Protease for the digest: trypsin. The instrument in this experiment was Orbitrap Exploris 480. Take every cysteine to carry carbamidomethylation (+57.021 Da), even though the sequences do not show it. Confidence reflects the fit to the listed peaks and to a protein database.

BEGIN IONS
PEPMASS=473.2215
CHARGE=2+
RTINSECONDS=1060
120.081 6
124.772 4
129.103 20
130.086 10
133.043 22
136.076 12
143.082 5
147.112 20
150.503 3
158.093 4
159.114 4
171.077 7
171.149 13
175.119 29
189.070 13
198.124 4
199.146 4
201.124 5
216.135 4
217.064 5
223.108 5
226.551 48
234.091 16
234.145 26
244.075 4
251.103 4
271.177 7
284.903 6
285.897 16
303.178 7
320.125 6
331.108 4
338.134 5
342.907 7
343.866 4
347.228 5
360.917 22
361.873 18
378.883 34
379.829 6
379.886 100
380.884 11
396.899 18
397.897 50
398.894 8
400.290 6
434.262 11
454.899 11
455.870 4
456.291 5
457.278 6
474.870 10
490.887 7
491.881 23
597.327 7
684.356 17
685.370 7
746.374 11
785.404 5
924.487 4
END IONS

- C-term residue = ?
  That is lysine (K).

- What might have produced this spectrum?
  CTSYSISK [0.99]

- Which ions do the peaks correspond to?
  y1-H2O at 129.103, y1-NH3 at 130.086, a1 at 133.043, imm Y at 136.076, y1 at 147.112, y2-H2O at 216.135, a2 at 234.091, y2 at 234.145, b2-H2O at 244.075, int. SYS-H2O at 320.125, b3-H2O at 331.108, int. SYS at 338.134, y3 at 347.228, y4 at 434.262, y5 at 597.327, y6 at 684.356, y7 at 785.404

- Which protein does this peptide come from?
  NAD(P)-binding protein (DAEQUDRAFT_134401, A0A165KP64, Daedalea quercina), residues 157 to 164; the same sequence is also encoded elsewhere (other genes: 1).

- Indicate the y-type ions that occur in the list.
  y1, y2, y3, y4, y5, y6 and y7.